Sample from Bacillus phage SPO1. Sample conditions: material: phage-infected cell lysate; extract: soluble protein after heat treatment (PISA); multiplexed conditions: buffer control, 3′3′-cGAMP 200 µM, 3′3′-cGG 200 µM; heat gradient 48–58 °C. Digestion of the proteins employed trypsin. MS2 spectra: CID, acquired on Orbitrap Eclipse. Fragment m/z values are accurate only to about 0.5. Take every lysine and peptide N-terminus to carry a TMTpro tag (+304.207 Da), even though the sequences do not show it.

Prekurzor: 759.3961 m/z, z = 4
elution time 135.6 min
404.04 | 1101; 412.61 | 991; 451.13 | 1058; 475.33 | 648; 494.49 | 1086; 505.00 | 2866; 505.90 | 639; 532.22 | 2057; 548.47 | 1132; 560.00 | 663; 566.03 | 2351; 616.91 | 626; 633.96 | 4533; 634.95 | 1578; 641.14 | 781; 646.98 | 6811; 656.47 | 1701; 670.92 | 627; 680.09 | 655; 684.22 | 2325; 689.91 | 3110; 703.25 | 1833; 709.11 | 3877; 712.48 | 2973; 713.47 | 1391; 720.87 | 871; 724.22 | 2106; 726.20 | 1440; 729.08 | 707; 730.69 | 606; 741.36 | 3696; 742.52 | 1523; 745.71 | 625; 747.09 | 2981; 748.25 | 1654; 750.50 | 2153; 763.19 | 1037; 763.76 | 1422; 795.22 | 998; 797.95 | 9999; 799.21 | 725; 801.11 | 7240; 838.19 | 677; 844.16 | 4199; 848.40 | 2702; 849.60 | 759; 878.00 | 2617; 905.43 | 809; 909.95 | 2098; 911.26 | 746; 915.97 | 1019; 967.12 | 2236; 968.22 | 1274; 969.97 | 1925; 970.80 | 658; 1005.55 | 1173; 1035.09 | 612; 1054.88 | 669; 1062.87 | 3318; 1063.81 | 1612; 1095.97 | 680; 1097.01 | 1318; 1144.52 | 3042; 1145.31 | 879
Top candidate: SKPFENLGITNEEGYIETNDR
Reliability: 0.99
Monoisotopic mass: 3033.5540 Da | Mass error: +0.4 ppm | Explained intensity: 40% | Cleavages seen: 12 of 20 | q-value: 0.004 | Precursor neutral mass: 3033.555 Da | Cleavage: one end was not made by the enzyme | Residues whose order the peaks leave open: S1-K2, P3-G8, N19-R21
Matched peaks:
y3 404.04
b2++ 412.61
y4 505.00
y4 isotope 505.90
y9++ 548.47
y5-NH3 616.91
y5 633.96
y5 isotope 634.95
y12++ 720.87
y6-H2O 729.08
b8++ 741.36
y6 747.09
y6 isotope 748.25
b9++ 797.95
b10++ 848.40
b11++ 905.43
y8 967.12
y8 isotope 968.22
b12++ 969.97
b14++ 1062.87
b15++ 1144.52